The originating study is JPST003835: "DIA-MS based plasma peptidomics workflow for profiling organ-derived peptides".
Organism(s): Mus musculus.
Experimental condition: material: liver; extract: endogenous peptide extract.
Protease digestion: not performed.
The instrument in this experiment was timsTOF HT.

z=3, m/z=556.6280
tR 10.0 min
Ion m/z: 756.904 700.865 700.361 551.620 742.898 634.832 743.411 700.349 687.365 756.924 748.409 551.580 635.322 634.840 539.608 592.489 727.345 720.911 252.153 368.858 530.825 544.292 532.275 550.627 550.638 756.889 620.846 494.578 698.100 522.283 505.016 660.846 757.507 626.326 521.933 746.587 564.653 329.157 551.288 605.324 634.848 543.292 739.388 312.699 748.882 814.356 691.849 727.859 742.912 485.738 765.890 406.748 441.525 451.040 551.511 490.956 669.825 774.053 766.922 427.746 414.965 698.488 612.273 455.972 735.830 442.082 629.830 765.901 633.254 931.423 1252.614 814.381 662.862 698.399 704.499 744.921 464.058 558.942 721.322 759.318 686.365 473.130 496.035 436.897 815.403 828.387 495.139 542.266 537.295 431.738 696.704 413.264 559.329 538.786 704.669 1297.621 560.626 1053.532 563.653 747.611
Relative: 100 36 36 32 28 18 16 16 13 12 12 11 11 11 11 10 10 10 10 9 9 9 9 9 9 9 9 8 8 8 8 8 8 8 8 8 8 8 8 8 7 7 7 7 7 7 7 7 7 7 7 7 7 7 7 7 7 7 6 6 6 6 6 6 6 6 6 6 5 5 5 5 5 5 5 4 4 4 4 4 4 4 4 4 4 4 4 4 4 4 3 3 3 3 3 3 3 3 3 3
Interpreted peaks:
* 756.904 = b14++
* 700.865 = b13++ M+1
* 700.361 = b13++
* 634.840 = b12++
* 727.345 = y6
* 550.627 = precursor-H2O+++
* 626.326 = b12-NH3++
* 691.849 = b13-NH3++
* 485.738 = y8++
* 427.746 = b8++
* 612.273 = y5-H2O
* 814.381 = y7
* 698.399 = b7
* 413.264 = b4
Top candidate: AKGRVADRSPTEMLH - 0.99
Mods: none
Mass error: +2.9 ppm
Matched intensity: 28%
From protein: Transmembrane protein 41B (Tmem41b, Q8K1A5)
Taxon: Mus musculus
Neutral mass: 1666.862 Da
Stretches of unproven order: A1-R4, V5-D7, P10-E12